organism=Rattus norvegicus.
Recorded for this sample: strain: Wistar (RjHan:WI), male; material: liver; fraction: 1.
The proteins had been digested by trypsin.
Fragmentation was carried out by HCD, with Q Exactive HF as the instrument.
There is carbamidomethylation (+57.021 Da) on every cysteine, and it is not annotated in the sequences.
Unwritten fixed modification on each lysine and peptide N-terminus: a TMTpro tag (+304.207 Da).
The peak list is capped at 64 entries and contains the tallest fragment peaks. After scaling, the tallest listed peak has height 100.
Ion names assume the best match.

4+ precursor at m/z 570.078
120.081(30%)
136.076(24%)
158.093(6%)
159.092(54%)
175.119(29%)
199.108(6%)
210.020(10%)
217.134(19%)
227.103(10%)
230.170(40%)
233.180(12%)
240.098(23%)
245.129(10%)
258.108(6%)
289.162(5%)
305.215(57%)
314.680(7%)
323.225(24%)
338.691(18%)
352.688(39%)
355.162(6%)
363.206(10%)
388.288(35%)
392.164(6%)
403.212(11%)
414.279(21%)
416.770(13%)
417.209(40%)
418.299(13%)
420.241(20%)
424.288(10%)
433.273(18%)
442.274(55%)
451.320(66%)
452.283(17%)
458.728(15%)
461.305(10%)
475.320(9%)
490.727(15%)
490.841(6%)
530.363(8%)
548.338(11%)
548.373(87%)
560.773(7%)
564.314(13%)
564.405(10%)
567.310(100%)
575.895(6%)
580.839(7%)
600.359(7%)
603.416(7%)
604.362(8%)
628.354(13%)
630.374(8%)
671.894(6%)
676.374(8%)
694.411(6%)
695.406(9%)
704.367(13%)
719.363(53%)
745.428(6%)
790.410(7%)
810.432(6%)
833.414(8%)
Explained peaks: y1 451.320 | y2 548.373 | y3^2 490.841 | y5^2 575.895 | b1 452.283 | b2 567.310 | b3 704.367 | b3^2 352.688 | b4 833.414 | b4^2 417.209 | b5^2 490.727 | y2-H2O 530.363 | a1 424.288 | a3 676.374 | internal GLK 603.416 | immonium F 120.081 | whole tag 305.215
Leading candidate: FDHEM(ox)FGLKPK - confident
Modified residues: oxidation on M5; Elemental formula: C87[13C]21H168N18[15N]6O26S; Calculated monoisotopic mass: 2276.2809 Da; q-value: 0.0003; Order not shown by the fragments: G7-L8